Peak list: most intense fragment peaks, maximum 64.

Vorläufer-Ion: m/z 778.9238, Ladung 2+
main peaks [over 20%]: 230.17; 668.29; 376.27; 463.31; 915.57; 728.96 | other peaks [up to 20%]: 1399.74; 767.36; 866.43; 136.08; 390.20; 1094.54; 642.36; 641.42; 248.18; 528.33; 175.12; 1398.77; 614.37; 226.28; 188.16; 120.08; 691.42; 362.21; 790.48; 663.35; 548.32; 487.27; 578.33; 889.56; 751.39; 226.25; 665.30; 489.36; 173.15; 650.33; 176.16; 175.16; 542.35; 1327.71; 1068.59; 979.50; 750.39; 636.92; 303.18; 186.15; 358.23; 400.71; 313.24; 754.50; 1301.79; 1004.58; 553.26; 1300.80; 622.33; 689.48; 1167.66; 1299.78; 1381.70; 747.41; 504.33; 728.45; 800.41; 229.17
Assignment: (tmt)-C(cam)YDVVLDSK(tmt)
Confidence: 99%
PTMs: a TMT 6/10/11-plex tag on the N-terminus, carbamidomethylation on C1 and a TMT 6/10/11-plex tag on K9 | Elemental formula: C63[13C]8H115N13[15N]2O21S | Bond coverage: 8 of 8 | Protein: Large ribosomal subunit protein mL39 (MRPL39, Q9NYK5) | Residues: 180-188 | Observed mass: 1555.833 Da
Interpreted peaks:
* 136.08 = Imm-Y
* 230.17 = intact tag
* 362.21 = a1
* 376.27 = y1
* 390.20 = b1
* 463.31 = y2
* 553.26 = b2
* 578.33 = y3
* 668.29 = b3
* 691.42 = y4
* 767.36 = b4
* 790.48 = y5
* 866.43 = b5
* 889.56 = y6
* 979.50 = b6
* 1004.58 = y7
* 1094.54 = b7

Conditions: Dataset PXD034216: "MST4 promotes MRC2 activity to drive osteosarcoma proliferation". Species: Homo sapiens. The sample: strain: SaOS-2; material: osteosarcoma cells; tmt mix: MST4 overexpression and empty vector control, three replicates each. Digestion of the proteins employed trypsin. Instrument: Orbitrap Fusion, HCD.